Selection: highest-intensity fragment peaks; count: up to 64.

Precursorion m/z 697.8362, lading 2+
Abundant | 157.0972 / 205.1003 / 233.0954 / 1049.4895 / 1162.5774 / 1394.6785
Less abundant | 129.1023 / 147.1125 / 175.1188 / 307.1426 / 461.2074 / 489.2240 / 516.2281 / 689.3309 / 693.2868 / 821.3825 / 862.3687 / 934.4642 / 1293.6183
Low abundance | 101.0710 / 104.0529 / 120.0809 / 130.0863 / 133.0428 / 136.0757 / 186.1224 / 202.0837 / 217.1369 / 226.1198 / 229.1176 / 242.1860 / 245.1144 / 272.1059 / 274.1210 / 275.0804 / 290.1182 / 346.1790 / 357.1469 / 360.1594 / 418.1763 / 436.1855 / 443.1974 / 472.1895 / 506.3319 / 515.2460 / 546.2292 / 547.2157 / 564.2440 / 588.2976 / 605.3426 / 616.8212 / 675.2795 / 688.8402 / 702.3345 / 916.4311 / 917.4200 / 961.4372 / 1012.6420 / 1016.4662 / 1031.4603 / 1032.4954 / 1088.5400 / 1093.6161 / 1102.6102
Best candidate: TMLDLKEQEC[Carbamidomethyl]K, probability 99%
Formula: C57H99N15O21S2; Calculated mass: 1393.6581 Da; Error: -0.2 ppm; Matched intensity: 59%; Bonds covered: 10 of 10; Source protein: Peptidase M3A/M3B catalytic domain-containing protein (NEMVEDRAFT_v1g178888, A7RJZ8); Order not fixed by the main ion series: none
Peak identities: y1+ at 147.1125 | y2+ at 307.1426 | y3+ at 436.1855 | y4+ at 564.2440 | y5+ at 693.2868 | y6+ at 821.3825 | y7+ at 934.4642 | y8+ at 1049.4895 | y9+ at 1162.5774 | y10+ at 1293.6183 | b2+ at 233.0954 | b3+ at 346.1790 | b4+ at 461.2074 | y1-H2O+ at 129.1023 | y1-NH3+ at 130.0863 | y2-NH3+ at 290.1182 | y3-H2O+ at 418.1763 | y4-H2O+ at 546.2292 | y4-NH3+ at 547.2157 | y5-H2O+ at 675.2795 | b4-H2O+ at 443.1974 | a2+ at 205.1003 | internal-LD at 229.1176 | internal-LK at 242.1860 | internal-MLD at 360.1594 | internal-KEQE at 515.2460 | imm(Q) at 101.0710 | imm(M) at 104.0529 | imm(C(cam)) at 133.0428

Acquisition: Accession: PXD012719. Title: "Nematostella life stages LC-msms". The sample was sourced from Nematostella vectensis. Proteolytic enzyme: trypsin. The spectra were recorded on Q Exactive. Peaks come from MaxQuant's processed lists, in which most multiply charged fragments are given as 1+.